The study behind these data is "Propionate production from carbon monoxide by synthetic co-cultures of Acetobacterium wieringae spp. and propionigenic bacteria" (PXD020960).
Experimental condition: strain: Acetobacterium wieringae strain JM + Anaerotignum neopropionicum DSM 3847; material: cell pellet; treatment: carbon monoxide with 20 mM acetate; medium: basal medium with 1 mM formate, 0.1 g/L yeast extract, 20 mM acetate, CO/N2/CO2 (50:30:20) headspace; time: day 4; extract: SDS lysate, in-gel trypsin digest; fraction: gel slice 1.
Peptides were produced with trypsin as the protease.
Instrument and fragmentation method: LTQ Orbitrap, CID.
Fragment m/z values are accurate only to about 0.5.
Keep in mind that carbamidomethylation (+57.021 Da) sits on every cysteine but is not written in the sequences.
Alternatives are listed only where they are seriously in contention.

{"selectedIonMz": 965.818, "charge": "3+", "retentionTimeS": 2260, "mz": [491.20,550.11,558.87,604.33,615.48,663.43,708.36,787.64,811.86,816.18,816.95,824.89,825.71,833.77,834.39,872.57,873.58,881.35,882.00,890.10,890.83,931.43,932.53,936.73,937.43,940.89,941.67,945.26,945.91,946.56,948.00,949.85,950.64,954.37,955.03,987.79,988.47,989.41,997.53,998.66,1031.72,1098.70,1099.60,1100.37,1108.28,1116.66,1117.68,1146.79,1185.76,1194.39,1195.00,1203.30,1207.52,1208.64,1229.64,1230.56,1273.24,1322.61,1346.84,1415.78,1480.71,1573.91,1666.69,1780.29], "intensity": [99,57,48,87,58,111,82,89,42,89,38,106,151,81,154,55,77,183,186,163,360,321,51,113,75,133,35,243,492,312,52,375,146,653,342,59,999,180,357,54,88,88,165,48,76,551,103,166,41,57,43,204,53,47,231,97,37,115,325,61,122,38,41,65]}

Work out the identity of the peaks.
491.20 -> y5 | 604.33 -> y6 +L | 931.43 -> y9 +PTE | 988.47 -> y10 +G | 1116.66 -> y11 +Q | 558.87 -> y11++ | 1229.64 -> y12 +I | 615.48 -> y12++ | 1415.78 -> y13 +W | 708.36 -> y13++ | 1573.91 -> y15 +GT | 787.64 -> y15++ | 949.85 -> y18++ +PLD | 550.11 -> b5 | 663.43 -> b6 +I | 997.53 -> b9 +GNY | 1207.52 -> b11 +PL | 1322.61 -> b12 +D | 1480.71 -> b14 +GT | 1666.69 -> b15 +W | 833.77 -> b15++ | 890.83 -> b16++ +I | 954.37 -> b17++ +Q | 1146.79 -> b21++ | 1203.30 -> b22++ +L | 1346.84 -> b25++ +GTE | 1099.60 -> y11-NH3 | 824.89 -> b15-H2O++ | 881.35 -> b16-H2O++ | 1273.24 -> b24-H2O++ | 834.39 -> y8 or b8 | 940.89 -> y18-H2O++ or y26-H2O+++ | 945.91 -> b17-H2O++ or b17-NH3++ | 1031.72 -> y19++ or b19++ | 932.53 -> y9 iso1 | 989.41 -> y10 iso1 | 998.66 -> b9 iso1 | 1117.68 -> y11 iso1 | 1208.64 -> b11 iso1

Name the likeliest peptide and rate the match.
GHIQNIGNYPLDGTWIQGPTELGTEGK
Certainty: 99%

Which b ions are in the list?
b5, b6, b9, b11, b12, b14, b15, b16, b17, b21, b22 and b25.